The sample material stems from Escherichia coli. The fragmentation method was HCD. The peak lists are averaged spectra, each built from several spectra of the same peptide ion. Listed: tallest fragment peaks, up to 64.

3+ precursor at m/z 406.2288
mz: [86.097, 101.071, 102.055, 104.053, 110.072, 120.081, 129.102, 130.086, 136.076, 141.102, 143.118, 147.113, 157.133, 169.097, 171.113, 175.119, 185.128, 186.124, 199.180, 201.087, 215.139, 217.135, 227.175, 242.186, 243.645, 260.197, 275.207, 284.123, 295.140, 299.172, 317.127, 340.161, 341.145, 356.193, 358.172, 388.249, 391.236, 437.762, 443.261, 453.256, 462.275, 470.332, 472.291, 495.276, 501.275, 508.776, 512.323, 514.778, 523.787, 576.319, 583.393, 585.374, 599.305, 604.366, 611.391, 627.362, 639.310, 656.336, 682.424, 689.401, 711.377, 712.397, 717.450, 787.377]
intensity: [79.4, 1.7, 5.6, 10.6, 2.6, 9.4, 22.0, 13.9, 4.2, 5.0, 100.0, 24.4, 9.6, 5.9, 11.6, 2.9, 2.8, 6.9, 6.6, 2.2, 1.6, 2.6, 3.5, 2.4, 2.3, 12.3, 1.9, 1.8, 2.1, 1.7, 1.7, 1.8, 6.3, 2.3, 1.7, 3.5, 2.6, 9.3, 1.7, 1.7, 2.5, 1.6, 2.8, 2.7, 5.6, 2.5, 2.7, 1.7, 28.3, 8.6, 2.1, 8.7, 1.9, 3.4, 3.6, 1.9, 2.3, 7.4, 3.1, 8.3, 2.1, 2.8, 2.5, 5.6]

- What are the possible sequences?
  - GIGDK(+57.02)INAMLK - 0.90
- GIGD(+57.02)KINAMLK - 0.05
These differ only in where the modification sits.

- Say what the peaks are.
  m/z 86.097: immonium L/I
m/z 104.053: immonium M
m/z 129.102: y1-H2O
m/z 130.086: y1-NH3
m/z 143.118: a2
m/z 147.113: y1
m/z 171.113: b2
m/z 242.186: y2-H2O
m/z 260.197: y2
m/z 299.172: int. INA
m/z 317.127: int. NAM
m/z 358.172: int. GDK(+57.02)
m/z 391.236: y3
m/z 437.762: y7 2+
m/z 462.275: y4
m/z 495.276: y8 2+
m/z 514.778: y9-H2O 2+
m/z 523.787: y9 2+
m/z 576.319: y5
m/z 689.401: y6